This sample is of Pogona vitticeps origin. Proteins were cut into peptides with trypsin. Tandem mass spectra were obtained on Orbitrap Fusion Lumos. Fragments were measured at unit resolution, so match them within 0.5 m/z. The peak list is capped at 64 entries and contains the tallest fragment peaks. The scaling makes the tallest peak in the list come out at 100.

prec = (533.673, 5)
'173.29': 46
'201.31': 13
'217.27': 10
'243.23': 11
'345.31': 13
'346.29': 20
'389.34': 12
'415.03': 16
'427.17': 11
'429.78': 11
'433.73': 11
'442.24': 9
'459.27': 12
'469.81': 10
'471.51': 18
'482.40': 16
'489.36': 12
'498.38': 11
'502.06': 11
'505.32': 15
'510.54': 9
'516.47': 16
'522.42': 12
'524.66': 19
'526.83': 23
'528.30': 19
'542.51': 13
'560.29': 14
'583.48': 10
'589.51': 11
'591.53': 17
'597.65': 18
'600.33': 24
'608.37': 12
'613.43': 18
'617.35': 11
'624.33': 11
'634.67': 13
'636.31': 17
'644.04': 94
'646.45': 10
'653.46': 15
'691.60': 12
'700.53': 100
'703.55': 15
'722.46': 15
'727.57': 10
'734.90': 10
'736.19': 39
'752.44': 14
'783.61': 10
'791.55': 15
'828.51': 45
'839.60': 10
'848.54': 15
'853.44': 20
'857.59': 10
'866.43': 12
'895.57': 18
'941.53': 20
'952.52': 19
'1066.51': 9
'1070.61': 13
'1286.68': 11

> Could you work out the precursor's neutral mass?
2663.329 Da, found by subtracting 1.00728 from the m/z and multiplying the difference by 5.

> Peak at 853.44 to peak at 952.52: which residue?
That is a gap of 99.08, so it matches valine (V) (residue mass 99.07).

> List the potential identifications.
TVQQHQMVNQALSEEIKSMHGLR (confidence 99%)

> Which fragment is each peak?
- y3, 345.31
- y4, 482.40
- y5, 613.43
- y7, 828.51
- y7(2+), 415.03
- y8, 941.53
- y8(2+), 471.51
- y9, 1070.61
- y10(2+), 600.33
- y11, 1286.68
- y11(2+), 644.04
- y11(3+), 429.78
- y13(2+), 736.19
- b2, 201.31
- b6, 722.46
- b7, 853.44
- b7(2+), 427.17
- b8, 952.52
- b9, 1066.51
- a2 or y3(2+), 173.29
- y6 or y12(2+), 700.53

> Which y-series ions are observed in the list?
y3, y4, y5, y7, y8, y9, y10, y11 and y13.